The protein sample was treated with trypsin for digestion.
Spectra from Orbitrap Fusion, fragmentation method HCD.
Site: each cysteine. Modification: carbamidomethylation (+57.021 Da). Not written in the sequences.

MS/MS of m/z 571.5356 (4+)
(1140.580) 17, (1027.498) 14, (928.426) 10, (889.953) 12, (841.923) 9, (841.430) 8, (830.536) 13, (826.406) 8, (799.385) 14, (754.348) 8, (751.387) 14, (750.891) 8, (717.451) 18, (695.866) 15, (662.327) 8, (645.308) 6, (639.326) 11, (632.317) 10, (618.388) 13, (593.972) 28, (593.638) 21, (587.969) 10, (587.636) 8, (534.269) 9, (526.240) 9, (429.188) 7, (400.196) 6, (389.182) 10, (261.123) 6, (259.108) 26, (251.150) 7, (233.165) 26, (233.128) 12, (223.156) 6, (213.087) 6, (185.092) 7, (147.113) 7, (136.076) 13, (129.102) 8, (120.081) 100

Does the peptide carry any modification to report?
Yes. To be listed: acetylation on the N-terminus.

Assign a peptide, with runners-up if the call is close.
(ac)-SFIDPYQHIIVEHQYSHK, 0.99

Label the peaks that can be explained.
120.081,imm. F
129.102,y1-H2O
136.076,imm. Y
147.113,y1
185.092,internal-DP-CO
213.087,internal-DP
223.156,internal-HI-CO
233.128,internal-PY-CO
251.150,internal-HI
259.108,b2-H2O
261.123,internal-PY
389.182,internal-PYQ
400.196,y6^2
429.188,internal-YQH
526.240,internal-PYQH
534.269,y4
593.638,y14^3
593.972,y14^3+i
639.326,internal-PYQHI
662.327,y5
695.866,y11^2
750.891,y12-H2O^2
751.387,y12-NH3^2
799.385,y6
841.430,y13^2
889.953,y14^2
928.426,y7
1027.498,y8
1140.580,y9

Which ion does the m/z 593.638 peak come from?
Peak m/z 593.638 -> y14^3: the last 14 residues (PYQHIIVEHQYSHK), charge 3+.

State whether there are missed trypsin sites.
None.

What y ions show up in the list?
y1, y4, y5, y6, y7, y8, y9, y11, y13 and y14.

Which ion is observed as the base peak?
At m/z 120.081: imm. F, corresponding to the immonium ion of phenylalanine.